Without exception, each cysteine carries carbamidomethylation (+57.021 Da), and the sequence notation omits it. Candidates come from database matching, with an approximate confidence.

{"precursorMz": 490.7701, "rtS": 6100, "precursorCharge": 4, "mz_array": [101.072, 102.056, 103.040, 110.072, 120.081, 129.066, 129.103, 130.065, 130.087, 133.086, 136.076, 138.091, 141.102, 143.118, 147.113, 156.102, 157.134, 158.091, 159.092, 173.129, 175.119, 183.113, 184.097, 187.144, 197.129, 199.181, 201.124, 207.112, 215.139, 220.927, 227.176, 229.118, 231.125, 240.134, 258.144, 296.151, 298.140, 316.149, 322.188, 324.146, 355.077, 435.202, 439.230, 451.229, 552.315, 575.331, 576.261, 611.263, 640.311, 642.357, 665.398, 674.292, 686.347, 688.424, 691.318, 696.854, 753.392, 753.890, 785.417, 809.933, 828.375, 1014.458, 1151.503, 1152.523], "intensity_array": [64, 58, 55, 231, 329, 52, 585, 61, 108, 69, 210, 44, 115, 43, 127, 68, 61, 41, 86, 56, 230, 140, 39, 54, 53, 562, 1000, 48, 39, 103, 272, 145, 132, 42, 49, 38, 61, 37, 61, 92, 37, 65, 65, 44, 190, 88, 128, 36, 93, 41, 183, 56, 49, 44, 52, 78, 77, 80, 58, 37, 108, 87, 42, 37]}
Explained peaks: Imm-Q at 101.072, Imm-H at 110.072, y1-H2O at 129.103, y1-NH3 at 130.087, y2^2+ at 138.091, y1 at 147.113, Imm-W at 159.092, a2 at 201.124, b2 at 229.118, y2-NH3 at 258.144, y3 at 435.202, y8^2+ at 576.261, y9^2+ at 640.311, y5-NH3 at 674.292, y5 at 691.318, y10^2+ at 696.854, y11^2+ at 753.392, y11^2+ isotope at 753.890, y12^2+ at 809.933, y6 at 828.375, y7 at 1014.458, y8 at 1151.503
Candidate peptides:
1. DLILLIKHWHQQCQK: high, 99%
Elemental formula: C89H142N26O22S | Monoisotopic mass: 1959.0513 Da | Error: +0.0 ppm | Bonds covered: 12 of 14

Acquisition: Organism(s): Homo sapiens. Experimental condition: material: peripheral blood mononuclear cells; treatment: untreated control; extract: nuclear proteins; method: Q Exactive LC-MS/MS. Proteolysis: trypsin. Peptide fragmentation: HCD.